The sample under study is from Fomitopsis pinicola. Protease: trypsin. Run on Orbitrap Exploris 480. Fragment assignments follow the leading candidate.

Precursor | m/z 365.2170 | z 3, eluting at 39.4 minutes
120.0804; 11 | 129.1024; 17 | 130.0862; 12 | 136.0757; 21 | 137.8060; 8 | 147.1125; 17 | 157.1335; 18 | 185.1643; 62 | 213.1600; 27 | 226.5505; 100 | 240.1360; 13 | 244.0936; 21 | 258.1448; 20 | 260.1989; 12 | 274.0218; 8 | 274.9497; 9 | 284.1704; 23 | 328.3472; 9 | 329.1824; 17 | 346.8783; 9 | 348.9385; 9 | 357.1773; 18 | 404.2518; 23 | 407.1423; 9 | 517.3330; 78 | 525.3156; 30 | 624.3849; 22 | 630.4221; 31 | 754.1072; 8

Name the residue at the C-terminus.
K (lysine).

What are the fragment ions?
[(147.1125, "y1"), (284.1704, "y2"), (525.3156, "y5"), (624.3849, "y6"), (357.1773, "b4"), (129.1024, "y1-H2O"), (130.0862, "y1-NH3"), (258.1448, "a3"), (329.1824, "a4"), (244.0936, "int GDA")]

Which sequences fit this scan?
LGDALVAGLHK
Conf.: very strong, 99%

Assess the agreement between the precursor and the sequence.
By calculation the m/z is 365.2170, which means an error of 0.0 ppm.

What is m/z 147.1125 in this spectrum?
The peak at m/z 147.1125 is assigned to y1, which represents the last residue (K), charge 1+.

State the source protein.
Hsp90 chaperone protein kinase-targeting subunit (FOMPIDRAFT_1026086, S8EYZ3, Fomitopsis schrenkii), residues 134 to 144.